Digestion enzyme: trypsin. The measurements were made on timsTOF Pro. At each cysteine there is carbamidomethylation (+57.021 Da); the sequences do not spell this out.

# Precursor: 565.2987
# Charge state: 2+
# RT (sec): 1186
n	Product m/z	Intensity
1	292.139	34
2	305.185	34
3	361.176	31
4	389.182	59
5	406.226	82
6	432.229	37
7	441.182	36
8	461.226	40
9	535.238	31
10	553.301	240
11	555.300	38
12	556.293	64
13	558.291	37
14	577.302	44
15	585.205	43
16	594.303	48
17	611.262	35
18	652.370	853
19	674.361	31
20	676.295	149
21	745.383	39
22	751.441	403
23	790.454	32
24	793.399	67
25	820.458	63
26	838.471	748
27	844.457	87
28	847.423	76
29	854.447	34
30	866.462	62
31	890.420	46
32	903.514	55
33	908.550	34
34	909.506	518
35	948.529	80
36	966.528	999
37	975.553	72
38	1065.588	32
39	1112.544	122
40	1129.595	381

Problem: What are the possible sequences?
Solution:
- YGASVVFTSAK	99%

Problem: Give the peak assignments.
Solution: 305.185 [y3] | 406.226 [y4] | 553.301 [y5] | 556.293 [precursor-H2O²⁺] | 577.302 [b6] | 652.370 [y6] | 751.441 [y7] | 820.458 [y8-H2O] | 838.471 [y8] | 909.506 [y9] | 948.529 [y10-H2O] | 966.528 [y10] | 1129.595 [precursor]

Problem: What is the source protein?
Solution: Dynein light intermediate chain (AM587_10001973, A0A0W8BXX4), residues 237 to 247; number of other genes with the same peptide: 2.